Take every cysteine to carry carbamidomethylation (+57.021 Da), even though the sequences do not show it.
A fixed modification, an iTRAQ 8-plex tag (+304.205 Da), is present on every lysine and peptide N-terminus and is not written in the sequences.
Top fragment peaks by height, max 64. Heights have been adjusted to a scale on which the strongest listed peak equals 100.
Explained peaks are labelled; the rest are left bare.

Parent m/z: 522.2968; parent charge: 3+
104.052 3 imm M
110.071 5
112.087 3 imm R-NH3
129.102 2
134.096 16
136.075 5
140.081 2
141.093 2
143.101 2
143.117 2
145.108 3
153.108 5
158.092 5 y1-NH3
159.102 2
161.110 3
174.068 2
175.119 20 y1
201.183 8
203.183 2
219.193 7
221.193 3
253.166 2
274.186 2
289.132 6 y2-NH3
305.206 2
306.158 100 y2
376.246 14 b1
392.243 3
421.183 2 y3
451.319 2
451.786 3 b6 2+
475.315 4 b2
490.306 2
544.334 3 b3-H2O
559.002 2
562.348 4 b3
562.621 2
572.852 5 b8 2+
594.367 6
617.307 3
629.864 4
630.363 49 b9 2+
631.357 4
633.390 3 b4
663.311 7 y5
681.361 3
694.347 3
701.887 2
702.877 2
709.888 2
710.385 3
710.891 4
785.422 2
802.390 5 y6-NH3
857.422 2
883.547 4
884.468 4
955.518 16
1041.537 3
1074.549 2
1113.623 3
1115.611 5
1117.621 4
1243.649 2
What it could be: {"AVSALRLEDMR": "confident, 99%"}
Calculated mass: 1563.8710 Da; Precursor mass error: -1.5 ppm; Intensity explained: 58%; Cleavages seen: 8 of 10; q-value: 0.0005; Source protein: Ribulose bisphosphate carboxylase large chain (rbcL, Q9TK52); Organism: Phaeodactylum tricornutum

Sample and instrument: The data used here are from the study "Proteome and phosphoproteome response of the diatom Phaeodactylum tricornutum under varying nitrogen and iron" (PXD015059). Sample: Phaeodactylum tricornutum. Experimental condition: material: cells. The protease used was trypsin. Spectra were acquired on LTQ Orbitrap Velos.